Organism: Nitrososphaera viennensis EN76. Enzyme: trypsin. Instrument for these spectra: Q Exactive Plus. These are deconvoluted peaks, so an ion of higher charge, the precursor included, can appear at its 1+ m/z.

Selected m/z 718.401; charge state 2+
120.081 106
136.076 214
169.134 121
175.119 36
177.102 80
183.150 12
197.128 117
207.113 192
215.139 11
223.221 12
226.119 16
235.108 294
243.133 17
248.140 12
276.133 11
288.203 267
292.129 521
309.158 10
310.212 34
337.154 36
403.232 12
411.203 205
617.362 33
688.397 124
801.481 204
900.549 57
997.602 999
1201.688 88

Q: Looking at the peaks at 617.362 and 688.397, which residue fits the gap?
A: The observed gap, 71.035, agrees with the residue mass of alanine (A), 71.037.

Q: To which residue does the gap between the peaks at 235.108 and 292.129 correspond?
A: The gap equals 57.021 and corresponds to glycine (G), which has a residue mass of 57.021.

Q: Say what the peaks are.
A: y1 (175.12), y2 (288.20), y3 (403.23), y5 (617.36), y6 (688.40), y7 (801.48), y8 (900.55), y9 (997.60), y11 (1201.69), b2 (235.11), b3 (292.13), a2 (207.11), int PV-CO (169.13), int PV (197.13), int TI (215.14), int AGF (276.13), int PVI (310.21), imm F (120.08), imm Y (136.08)

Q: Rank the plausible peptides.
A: YAGFPVIATIDLR (confidence 0.99)

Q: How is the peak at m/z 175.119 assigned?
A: The ion y1 gives the peak at m/z 175.119; it corresponds to the last residue (R), charge 1+.

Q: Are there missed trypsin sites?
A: Missed cleavages: none.

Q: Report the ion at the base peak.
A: m/z 997.602 corresponds to y9, i.e. the last 9 residues (PVIATIDLR), charge 1+.